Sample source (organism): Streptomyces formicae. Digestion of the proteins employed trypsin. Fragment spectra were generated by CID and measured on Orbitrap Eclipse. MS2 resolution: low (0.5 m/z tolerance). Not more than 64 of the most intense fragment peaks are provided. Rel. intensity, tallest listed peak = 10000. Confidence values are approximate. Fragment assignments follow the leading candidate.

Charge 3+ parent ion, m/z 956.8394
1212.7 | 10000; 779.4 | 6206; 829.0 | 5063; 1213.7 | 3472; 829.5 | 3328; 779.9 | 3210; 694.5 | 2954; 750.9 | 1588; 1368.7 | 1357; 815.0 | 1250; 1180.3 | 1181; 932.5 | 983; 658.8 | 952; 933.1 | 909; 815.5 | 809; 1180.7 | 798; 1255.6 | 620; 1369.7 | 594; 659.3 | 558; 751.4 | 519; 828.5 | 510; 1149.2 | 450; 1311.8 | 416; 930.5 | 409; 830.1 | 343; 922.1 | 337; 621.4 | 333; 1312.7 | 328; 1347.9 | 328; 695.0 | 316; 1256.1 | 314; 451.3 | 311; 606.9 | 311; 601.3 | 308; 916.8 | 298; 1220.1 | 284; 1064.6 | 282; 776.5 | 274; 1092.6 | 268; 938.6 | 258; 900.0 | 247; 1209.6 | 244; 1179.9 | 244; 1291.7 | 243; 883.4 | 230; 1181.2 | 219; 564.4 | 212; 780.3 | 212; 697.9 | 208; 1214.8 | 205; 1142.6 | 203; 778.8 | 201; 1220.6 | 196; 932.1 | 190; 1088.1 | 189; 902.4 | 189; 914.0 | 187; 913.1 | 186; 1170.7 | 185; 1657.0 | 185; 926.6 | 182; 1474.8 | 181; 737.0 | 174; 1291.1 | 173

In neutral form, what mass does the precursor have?
2867.496 Da, which is the difference m/z − 1.00728 multiplied by 3.

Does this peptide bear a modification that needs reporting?
Yes, list a TMTpro tag on the N-terminus.

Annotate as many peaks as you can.
1212.7: y12, 606.9: y12^2, 1311.8: y13 +V, 1368.7: y14 +G, 658.8: b9^2, 694.5: b10^2 +A, 750.9: b11^2 +L, 779.4: b12^2 +G, 1657.0: b13 +V, 829.0: b13^2, 1347.9: b24^2, 933.1: b15-H2O^2, 1213.7: y12 13C, 1312.7: y13 13C

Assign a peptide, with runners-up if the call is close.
{"[TMTpro]-HEVDVVFADALGVPEADAAEVAALR": "near certain"}

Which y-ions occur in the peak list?
y12, y13 and y14.